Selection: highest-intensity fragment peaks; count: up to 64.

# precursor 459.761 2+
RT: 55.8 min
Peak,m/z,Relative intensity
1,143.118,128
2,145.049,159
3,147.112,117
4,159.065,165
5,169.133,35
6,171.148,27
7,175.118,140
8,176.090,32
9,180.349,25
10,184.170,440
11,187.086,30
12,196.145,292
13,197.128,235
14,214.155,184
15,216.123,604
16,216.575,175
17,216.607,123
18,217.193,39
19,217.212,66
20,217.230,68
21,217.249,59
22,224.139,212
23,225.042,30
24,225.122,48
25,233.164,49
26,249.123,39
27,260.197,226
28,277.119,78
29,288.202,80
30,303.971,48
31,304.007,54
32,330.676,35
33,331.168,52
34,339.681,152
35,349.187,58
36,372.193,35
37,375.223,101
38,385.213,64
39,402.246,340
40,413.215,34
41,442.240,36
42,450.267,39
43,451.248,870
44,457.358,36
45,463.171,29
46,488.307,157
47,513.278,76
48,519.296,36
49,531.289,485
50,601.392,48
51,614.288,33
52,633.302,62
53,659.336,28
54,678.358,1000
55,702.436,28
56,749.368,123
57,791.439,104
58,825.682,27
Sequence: ESTLIDLK [firm]
Mods: none | Formula: C40H71N9O15 | Monoisotopic mass: 917.5070 Da | Share of listed intensity explained: 19% | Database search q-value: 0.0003 | Protein match: ELKS/RAB6-interacting/CAST family member 2 (ERC2, A0A3Q1M235) | Taxon: Bos taurus | Neutral mass: 917.507 Da | Residues whose order the peaks leave open: E1-S2
Ion assignments: 147.112 is y1, 260.197 is y2, 375.223 is y3, 451.248 is precursor-NH3(2+), 488.307 is y4, 601.392 is y5, 702.436 is y6

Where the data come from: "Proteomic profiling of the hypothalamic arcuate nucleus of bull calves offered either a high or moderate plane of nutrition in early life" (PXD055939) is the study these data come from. In terms of species, the sample is from Bos taurus. The sample: material: hypothalamic arcuate nucleus. Proteins were subjected to digestion with trypsin. Fragment spectra were generated by HCD and measured on Q Exactive HF.